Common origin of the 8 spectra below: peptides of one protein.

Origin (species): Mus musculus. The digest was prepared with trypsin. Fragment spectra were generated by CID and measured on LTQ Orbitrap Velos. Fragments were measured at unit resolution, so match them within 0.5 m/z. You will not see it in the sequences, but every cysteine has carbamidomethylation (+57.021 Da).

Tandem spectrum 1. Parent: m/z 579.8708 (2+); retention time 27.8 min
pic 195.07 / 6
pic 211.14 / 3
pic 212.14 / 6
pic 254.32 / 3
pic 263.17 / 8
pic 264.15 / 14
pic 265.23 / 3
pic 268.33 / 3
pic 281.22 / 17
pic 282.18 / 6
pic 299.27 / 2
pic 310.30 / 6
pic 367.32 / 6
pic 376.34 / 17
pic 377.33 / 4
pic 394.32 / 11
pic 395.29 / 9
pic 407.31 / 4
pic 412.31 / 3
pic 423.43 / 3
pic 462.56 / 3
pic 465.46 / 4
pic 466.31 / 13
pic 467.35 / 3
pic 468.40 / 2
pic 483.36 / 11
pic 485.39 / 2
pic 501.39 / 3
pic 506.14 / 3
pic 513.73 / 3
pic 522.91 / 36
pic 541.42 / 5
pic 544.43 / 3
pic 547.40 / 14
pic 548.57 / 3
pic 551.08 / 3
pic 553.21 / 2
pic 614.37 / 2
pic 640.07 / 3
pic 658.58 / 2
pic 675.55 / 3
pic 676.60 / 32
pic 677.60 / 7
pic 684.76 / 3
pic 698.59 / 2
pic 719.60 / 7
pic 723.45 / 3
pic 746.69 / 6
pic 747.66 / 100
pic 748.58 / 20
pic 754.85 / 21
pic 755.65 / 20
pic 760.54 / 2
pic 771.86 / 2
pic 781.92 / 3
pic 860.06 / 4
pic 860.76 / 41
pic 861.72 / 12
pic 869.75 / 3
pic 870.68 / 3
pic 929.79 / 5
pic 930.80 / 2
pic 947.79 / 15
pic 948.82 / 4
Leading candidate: NPSIAVPIVLK[Label:13C(6)15N(2)]
Conf.: 99%
Close rivals: n/a
Assignments: 212.14 is b2, 268.33 is y2, 281.22 is b3-H2O, 299.27 is b3, 367.32 is y3, 394.32 is b4-H2O, 412.31 is b4, 466.31 is b5-NH3, 467.35 is b5-NH3 isotope, 483.36 is b5, 522.91 is y10^2+, 658.58 is y6-H2O, 676.60 is y6, 677.60 is y6 isotope, 747.66 is y7, 748.58 is y7 isotope, 860.76 is y8, 861.72 is y8 isotope, 929.79 is y9-H2O, 947.79 is y9, 948.82 is y9 isotope

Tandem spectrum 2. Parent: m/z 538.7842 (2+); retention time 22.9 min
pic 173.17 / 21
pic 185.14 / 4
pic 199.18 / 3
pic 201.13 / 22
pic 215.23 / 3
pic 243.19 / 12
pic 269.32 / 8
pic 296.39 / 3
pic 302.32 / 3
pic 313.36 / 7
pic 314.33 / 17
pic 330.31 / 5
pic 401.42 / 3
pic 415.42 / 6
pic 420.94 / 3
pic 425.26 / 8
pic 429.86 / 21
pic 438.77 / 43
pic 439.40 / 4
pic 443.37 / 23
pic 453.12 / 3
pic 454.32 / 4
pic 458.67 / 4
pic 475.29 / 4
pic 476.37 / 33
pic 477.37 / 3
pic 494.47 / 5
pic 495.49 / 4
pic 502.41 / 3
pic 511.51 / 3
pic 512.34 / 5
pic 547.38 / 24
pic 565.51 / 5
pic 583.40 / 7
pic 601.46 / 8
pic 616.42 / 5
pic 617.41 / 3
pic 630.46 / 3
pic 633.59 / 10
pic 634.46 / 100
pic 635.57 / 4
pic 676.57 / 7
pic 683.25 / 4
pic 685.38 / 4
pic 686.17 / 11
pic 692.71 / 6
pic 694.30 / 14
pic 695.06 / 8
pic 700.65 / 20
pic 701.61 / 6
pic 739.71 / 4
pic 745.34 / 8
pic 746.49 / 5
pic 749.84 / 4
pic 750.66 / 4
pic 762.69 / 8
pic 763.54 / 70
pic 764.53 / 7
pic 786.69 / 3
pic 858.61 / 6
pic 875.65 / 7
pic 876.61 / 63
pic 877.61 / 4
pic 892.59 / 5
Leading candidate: SLLESAYQR[Label:13C(6)15N(4)]
Conf.: 99%
Close rivals: n/a
Assignments: 173.17 is a2, 201.13 is b2, 313.36 is y2, 314.33 is b3, 415.42 is a4, 429.86 is y7-H2O^2+, 438.77 is y7^2+, 443.37 is b4, 476.37 is y3, 477.37 is y3 isotope, 502.41 is a5, 512.34 is b5-H2O, 547.38 is y4, 583.40 is b6-H2O, 601.46 is b6, 616.42 is y5-H2O, 634.46 is y5, 635.57 is y5 isotope, 763.54 is y6, 764.53 is b7, 858.61 is y7-H2O, 876.61 is y7, 877.61 is y7 isotope, 892.59 is b8

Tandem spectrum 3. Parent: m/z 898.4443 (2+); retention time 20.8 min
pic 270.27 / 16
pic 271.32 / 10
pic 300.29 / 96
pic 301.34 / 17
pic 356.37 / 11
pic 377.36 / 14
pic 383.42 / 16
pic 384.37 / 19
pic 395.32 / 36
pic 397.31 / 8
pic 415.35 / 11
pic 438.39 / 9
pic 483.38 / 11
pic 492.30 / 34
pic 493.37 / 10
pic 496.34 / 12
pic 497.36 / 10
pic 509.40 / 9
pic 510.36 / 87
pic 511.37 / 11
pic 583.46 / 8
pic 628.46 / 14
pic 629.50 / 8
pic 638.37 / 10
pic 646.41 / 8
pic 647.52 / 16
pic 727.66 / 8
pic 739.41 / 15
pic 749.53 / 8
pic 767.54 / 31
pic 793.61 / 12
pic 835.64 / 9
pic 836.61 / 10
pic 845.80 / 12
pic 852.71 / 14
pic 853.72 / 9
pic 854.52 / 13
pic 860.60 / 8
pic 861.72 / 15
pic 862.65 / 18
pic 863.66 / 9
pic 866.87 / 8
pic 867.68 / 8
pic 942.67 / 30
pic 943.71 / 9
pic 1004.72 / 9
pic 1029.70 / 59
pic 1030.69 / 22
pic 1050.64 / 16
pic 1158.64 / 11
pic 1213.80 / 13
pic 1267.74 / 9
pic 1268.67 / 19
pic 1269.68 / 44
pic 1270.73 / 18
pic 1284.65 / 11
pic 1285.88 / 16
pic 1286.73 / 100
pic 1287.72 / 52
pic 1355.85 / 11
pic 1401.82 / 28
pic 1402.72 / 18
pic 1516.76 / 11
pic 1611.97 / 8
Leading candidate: R[Label:13C(6)15N(4)]LDDQESPVYAAQQR[Label:13C(6)15N(4)]
Conf.: 99%
Close rivals: n/a
Assignments: 377.36 is b3-H2O, 395.32 is b3, 492.30 is b4-H2O, 510.36 is b4, 511.37 is b4 isotope, 583.46 is y5, 638.37 is b5, 739.41 is a6, 749.53 is b6-H2O, 767.54 is b6, 854.52 is b7, 942.67 is y8, 943.71 is y8 isotope, 1029.70 is y9, 1030.69 is y9 isotope, 1050.64 is b9, 1158.64 is y10, 1213.80 is b10, 1267.74 is b11-NH3, 1284.65 is b11, 1286.73 is y11, 1287.72 is y11 isotope, 1355.85 is b12, 1401.82 is y12, 1402.72 is y12 isotope, 1516.76 is y13

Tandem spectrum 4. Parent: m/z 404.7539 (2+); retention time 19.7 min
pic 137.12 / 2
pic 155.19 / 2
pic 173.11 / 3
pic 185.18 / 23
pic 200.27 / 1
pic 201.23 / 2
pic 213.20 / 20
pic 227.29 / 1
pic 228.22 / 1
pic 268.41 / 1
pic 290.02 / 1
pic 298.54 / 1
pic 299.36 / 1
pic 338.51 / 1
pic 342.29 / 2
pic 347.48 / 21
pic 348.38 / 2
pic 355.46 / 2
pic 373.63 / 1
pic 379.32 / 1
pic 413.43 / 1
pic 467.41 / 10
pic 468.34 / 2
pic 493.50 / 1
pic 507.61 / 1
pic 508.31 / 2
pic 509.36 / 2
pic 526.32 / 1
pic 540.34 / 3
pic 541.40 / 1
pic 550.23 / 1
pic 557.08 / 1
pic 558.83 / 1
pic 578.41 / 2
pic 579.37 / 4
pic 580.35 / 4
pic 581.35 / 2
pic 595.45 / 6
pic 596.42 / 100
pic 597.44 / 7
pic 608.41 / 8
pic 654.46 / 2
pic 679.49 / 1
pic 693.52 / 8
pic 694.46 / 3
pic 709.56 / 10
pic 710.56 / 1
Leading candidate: VLEAIQK[Label:13C(6)15N(2)]
Conf.: 99%
Close rivals: n/a
Assignments: 137.12 is y1-H2O, 185.18 is a2, 213.20 is b2, 342.29 is b3, 355.46 is y6^2+, 467.41 is y4, 468.34 is y4 isotope, 578.41 is y5-H2O, 579.37 is y5-NH3, 596.42 is y5, 597.44 is y5 isotope, 654.46 is b6, 709.56 is y6, 710.56 is y6 isotope

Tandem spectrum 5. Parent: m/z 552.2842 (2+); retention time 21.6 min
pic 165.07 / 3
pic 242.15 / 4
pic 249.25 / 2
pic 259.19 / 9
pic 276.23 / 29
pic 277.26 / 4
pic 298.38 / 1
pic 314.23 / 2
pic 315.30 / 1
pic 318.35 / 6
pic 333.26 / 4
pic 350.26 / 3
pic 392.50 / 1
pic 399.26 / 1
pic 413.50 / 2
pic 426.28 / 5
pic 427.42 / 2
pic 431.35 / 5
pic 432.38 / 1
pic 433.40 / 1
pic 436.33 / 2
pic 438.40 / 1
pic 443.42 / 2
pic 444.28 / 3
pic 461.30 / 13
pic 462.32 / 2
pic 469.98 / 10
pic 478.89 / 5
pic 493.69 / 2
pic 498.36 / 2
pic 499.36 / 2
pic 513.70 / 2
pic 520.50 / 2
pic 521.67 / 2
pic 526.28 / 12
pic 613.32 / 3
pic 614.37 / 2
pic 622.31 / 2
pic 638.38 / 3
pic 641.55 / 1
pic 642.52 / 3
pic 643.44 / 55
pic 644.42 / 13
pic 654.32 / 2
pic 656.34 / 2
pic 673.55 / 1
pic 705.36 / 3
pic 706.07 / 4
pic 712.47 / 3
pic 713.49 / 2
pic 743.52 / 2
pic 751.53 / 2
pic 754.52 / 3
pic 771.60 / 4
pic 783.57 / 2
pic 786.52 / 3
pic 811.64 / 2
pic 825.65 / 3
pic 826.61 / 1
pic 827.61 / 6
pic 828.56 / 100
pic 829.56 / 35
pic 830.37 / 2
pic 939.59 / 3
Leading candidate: FQGQPDIYK[Label:13C(6)15N(2)]
Conf.: 99%
Close rivals: n/a
Assignments: 259.19 is b2-NH3, 276.23 is b2, 318.35 is y2, 333.26 is b3, 431.35 is y3, 432.38 is y3 isotope, 444.28 is b4-NH3, 461.30 is b4, 462.32 is b4 isotope, 469.98 is y8-H2O^2+, 478.89 is y8^2+, 643.44 is y5, 644.42 is y5 isotope, 754.52 is y6-NH3, 771.60 is y6, 786.52 is b7, 828.56 is y7, 829.56 is y7 isotope, 939.59 is y8-NH3

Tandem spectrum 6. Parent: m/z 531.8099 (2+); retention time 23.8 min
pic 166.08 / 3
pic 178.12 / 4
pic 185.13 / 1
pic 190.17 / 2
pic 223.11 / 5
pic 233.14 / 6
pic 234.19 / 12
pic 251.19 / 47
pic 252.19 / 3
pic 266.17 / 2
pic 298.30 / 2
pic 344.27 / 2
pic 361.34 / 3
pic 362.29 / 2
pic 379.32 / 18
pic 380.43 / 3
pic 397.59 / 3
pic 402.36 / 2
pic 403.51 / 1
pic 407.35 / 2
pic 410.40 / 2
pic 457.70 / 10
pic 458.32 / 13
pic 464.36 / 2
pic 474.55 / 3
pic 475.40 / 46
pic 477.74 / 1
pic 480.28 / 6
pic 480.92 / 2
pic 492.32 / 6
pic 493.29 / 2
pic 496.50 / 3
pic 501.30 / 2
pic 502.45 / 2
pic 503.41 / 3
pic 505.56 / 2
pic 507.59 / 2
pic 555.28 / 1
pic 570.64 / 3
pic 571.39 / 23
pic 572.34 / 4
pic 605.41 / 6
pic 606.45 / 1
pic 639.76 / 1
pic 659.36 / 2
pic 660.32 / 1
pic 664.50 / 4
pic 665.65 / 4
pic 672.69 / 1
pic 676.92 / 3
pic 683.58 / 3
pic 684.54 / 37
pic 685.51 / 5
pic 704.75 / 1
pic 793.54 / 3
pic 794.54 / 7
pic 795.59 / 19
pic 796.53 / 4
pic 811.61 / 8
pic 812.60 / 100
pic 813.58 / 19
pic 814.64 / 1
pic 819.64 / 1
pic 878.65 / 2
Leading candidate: LHQILCLR[Label:13C(6)15N(4)]
Conf.: 99%
Close rivals: n/a
Assignments: 233.14 is b2-H2O, 234.19 is b2-NH3, 251.19 is b2, 298.30 is y2, 361.34 is b3-H2O, 379.32 is b3, 380.43 is b3 isotope, 458.32 is y3, 464.36 is a4, 475.40 is y7^2+, 492.32 is b4, 493.29 is b4 isotope, 571.39 is y4, 572.34 is y4 isotope, 605.41 is b5, 606.45 is b5 isotope, 684.54 is y5, 685.51 is y5 isotope, 794.54 is y6-H2O, 795.59 is y6-NH3, 796.53 is y6-NH3 isotope, 812.60 is y6, 813.58 is y6 isotope

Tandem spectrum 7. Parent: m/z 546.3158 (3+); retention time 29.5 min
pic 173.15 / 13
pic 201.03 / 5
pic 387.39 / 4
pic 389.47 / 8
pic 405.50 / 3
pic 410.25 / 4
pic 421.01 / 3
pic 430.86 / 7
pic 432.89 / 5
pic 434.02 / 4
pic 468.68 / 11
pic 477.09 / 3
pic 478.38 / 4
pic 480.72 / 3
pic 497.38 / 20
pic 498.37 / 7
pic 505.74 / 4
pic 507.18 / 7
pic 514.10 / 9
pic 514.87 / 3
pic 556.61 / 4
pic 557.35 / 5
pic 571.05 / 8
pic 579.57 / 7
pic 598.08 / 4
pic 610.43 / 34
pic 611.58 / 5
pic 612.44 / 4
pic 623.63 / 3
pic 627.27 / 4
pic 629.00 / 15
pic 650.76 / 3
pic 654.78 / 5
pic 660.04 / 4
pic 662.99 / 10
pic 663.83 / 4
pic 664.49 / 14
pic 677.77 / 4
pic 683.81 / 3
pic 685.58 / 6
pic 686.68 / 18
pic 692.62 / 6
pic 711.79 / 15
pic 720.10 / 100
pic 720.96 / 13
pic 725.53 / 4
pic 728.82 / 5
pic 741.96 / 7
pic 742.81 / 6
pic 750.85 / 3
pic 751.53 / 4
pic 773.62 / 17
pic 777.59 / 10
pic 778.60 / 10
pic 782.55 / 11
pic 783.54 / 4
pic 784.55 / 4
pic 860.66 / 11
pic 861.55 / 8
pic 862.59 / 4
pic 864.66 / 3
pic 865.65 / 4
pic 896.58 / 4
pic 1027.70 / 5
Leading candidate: LK[Label:13C(6)15N(2)]VEDALSYLDQVK[Label:13C(6)15N(2)]
Conf.: 99%
Close rivals: n/a
Assignments: 389.47 is b7^2+, 430.86 is y7^2+, 432.89 is b8^2+, 478.38 is b4, 497.38 is y4, 498.37 is y4 isotope, 514.10 is y9-H2O^2+ or b9^2+, 571.05 is b10^2+, 610.43 is y5, 611.58 is y5 isotope, 664.49 is b6, 692.62 is b12^2+, 741.96 is b13^2+, 773.62 is y6, 777.59 is b7, 860.66 is y7, 861.55 is y7 isotope, 864.66 is b8, 1027.70 is b9

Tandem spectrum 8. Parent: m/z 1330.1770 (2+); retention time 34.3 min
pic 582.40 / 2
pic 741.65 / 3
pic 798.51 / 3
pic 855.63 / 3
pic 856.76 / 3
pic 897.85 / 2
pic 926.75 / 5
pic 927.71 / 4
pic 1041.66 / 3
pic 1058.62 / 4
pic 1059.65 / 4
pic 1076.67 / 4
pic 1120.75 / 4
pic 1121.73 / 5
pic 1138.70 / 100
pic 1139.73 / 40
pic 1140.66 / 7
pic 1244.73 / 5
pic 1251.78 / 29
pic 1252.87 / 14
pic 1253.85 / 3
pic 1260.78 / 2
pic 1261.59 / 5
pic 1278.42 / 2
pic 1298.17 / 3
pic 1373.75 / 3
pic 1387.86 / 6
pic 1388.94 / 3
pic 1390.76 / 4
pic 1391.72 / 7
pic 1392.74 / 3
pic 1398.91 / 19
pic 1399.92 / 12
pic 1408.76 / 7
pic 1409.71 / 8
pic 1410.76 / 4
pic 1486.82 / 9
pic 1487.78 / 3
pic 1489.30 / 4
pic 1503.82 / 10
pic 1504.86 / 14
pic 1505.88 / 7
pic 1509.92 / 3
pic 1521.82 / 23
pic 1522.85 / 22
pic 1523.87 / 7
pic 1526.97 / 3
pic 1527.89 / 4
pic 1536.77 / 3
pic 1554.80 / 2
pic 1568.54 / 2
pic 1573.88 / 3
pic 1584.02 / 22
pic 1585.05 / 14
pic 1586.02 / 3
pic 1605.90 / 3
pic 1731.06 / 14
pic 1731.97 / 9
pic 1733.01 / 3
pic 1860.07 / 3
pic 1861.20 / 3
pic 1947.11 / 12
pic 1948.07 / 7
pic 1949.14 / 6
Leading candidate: NQEDLLSEFGQFLPDANSSVLLSK[Label:13C(6)15N(2)]
Conf.: 99%
Close rivals: n/a
Assignments: 582.40 is b5-H2O, 741.65 is y7, 855.63 is y8, 926.75 is y9, 1041.66 is y10, 1058.62 is b9-H2O, 1076.67 is b9, 1120.75 is y11-H2O, 1121.73 is y11-NH3, 1138.70 is y11, 1139.73 is y11 isotope, 1244.73 is b11-NH3, 1251.78 is y12, 1252.87 is y12 isotope, 1261.59 is b11, 1390.76 is b12-H2O, 1391.72 is b12-NH3, 1392.74 is b12-NH3 isotope, 1398.91 is y13, 1399.92 is y13 isotope, 1408.76 is b12, 1503.82 is b13-H2O, 1504.86 is b13-NH3, 1505.88 is b13-NH3 isotope, 1509.92 is y14-NH3, 1521.82 is b13, 1522.85 is b13 isotope, 1526.97 is y14, 1584.02 is y15, 1585.05 is y15 isotope, 1731.06 is y16, 1731.97 is y16 isotope, 1860.07 is y17, 1861.20 is y17 isotope, 1947.11 is y18, 1948.07 is y18 isotope

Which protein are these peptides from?
Paired amphipathic helix protein Sin3a (Sin3a, Q60520).

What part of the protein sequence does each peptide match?
RLDDQESPVYAAQQR (4-18), LKVEDALSYLDQVK (121-134), FQGQPDIYK (318-326), NQEDLLSEFGQFLPDANSSVLLSK (368-391), VLEAIQK (633-639), NPSIAVPIVLK (688-698), LHQILCLR (899-906), SLLESAYQR (1045-1053).

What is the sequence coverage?
A total of 97 of 1274 residues (8%).